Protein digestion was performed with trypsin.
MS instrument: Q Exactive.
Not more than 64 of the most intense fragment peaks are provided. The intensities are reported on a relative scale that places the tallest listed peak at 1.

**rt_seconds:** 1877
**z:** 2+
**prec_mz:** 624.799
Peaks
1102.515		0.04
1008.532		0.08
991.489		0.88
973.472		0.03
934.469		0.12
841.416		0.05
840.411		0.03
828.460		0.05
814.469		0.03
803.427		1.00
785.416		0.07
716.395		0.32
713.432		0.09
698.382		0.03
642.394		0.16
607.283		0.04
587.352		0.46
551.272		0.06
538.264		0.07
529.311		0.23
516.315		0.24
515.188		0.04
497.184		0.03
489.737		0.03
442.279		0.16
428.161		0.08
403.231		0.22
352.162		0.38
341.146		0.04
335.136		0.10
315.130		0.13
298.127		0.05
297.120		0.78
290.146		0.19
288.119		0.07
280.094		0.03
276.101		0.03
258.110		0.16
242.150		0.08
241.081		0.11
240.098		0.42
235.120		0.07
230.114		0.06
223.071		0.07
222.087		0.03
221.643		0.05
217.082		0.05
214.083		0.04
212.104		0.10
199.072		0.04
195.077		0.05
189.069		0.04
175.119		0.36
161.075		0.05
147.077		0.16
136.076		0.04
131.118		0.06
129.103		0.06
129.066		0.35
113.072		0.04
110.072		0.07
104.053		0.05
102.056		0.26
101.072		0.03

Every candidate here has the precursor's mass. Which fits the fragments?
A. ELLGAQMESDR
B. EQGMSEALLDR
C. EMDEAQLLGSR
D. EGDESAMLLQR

Candidate B. The counts of b and y ions that match are 2 for A, 11 for B, 1 for C and 1 for D.

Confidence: almost certain
Ion assignments:
Q immonium	101.072
a1	102.056
M immonium	104.053
int. GM-CO	161.075
y1	175.119
int. GM	189.069
int. SE-H2O	199.072
int. SE	217.082
a2	230.114
b2-H2O	240.098
b2-NH3	241.081
b2	258.110
int. GMS	276.101
int. SEA	288.119
y2	290.146
b3-H2O	297.120
b3-H2O M+1	298.127
b3	315.130
y3	403.231
b4-H2O	428.161
b5-H2O	515.188
y4	516.315
y10-H2O++	551.272
y5	587.352
y6-H2O	698.382
y6	716.395
y7-H2O	785.416
y7	803.427
y8	934.469
y9-H2O	973.472
y9	991.489
y10-NH3	1102.515
Apparently also in the isolation window: QTAGLDEESNDALSPAVR/3 at m/z 624.97, with y4 442.279, y5 529.311, y6 642.394, y7 713.432, y8 828.460